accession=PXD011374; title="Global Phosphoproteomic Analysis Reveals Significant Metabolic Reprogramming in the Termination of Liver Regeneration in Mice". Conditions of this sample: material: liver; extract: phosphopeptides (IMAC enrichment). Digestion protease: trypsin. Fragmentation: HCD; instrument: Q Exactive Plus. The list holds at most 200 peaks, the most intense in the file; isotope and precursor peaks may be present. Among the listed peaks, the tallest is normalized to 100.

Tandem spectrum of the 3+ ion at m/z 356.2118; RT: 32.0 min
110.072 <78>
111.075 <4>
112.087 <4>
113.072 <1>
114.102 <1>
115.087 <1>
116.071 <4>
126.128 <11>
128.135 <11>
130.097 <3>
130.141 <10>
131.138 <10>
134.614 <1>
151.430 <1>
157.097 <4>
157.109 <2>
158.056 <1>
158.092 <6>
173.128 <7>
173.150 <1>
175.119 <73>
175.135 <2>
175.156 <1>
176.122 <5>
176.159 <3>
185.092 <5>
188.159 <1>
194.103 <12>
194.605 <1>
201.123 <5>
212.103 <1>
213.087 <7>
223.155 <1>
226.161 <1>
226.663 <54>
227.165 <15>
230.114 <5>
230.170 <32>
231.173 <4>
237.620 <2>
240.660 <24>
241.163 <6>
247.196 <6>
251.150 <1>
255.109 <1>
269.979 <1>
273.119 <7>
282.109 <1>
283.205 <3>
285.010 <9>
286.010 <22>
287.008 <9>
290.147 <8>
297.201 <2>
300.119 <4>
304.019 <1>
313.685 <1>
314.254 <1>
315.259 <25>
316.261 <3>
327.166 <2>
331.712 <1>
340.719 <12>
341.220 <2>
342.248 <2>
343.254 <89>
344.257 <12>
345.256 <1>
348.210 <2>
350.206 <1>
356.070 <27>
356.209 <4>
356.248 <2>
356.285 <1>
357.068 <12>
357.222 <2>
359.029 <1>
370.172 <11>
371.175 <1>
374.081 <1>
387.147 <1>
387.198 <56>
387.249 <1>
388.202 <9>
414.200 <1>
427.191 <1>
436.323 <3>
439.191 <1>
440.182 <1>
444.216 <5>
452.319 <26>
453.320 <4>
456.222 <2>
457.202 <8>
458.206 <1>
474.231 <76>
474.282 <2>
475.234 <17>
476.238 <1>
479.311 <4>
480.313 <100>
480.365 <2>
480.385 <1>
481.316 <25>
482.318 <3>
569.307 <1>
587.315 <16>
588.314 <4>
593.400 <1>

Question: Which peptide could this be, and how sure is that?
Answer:
1) (+229.16)-LHISPDR [0.99]

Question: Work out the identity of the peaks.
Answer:
imm. H 110.072
imm. H M+1 111.075
imm. R-NH3 112.087
tag reporter 126.128
tag reporter 128.135
tag reporter 130.141
tag reporter 131.138
int SP-CO 157.097
y1-H2O 157.109
y1-NH3 158.092
int IS-CO 173.128
y1 175.119
y1 M+1 176.122
int SP 185.092
y3++ 194.103
y3++ M+1 194.605
int IS 201.123
int PD 213.087
int HI-CO 223.155
intact tag 230.170
intact tag M+1 231.173
y4++ 237.620
b2++ 240.660
b2++ M+1 241.163
int HI 251.150
y2-NH3 273.119
int SPD-H2O 282.109
y2 290.147
b3++ 297.201
int SPD 300.119
a1 315.259
a1 M+1 316.261
b4-H2O++ 331.712
b4++ 340.719
b4++ M+1 341.220
b1 343.254
b1 M+1 344.257
p-H2O+++ 350.206
y3-NH3 370.172
y3-NH3 M+1 371.175
y3 387.198
y3 M+1 388.202
a2 452.319
a2 M+1 453.320
y4-H2O 456.222
y4-NH3 457.202
y4-NH3 M+1 458.206
y4 474.231
y4 M+1 475.234
y4 M+2 476.238
b2 480.313
b2 M+1 481.316
b2 M+2 482.318
y5-H2O 569.307
y5 587.315
y5 M+1 588.314
b3 593.400